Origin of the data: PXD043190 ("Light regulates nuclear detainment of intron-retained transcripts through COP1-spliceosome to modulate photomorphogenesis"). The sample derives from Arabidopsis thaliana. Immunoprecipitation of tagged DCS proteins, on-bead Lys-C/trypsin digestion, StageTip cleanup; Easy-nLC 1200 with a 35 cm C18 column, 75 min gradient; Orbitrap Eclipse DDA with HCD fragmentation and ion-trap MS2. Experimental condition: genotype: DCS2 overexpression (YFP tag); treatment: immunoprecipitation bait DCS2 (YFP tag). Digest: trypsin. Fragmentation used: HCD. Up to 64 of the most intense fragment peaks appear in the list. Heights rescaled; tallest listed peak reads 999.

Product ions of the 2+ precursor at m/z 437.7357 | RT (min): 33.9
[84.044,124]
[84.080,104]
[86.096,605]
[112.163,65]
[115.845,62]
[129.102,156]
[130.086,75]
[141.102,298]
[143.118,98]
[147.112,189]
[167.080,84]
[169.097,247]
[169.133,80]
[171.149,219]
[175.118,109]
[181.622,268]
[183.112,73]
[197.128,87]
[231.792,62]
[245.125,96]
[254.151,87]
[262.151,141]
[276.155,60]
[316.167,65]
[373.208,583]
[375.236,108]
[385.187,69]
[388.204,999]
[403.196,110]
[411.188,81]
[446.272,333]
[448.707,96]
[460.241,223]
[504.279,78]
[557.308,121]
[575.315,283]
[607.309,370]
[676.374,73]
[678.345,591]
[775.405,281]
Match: VPAFSPEK
Probability: 0.99
Modifications: none; Formula: C41H63N9O12; Calculated mass: 873.4596 Da; Share of listed intensity explained: 59%; Precursor neutral mass: 873.457 Da
Interpreted peaks:
84.04  imm(E-H2O)
84.08  imm(K-NH3)
129.10  y1-H2O
130.09  y1-NH3
141.10  internal PA-CO
147.11  y1
169.10  internal PA
169.13  a2
197.13  b2
276.16  y2
316.17  internal PAF
373.21  y3
388.20  y7++
403.20  internal PAFS
460.24  y4
607.31  y5
678.35  y6
775.41  y7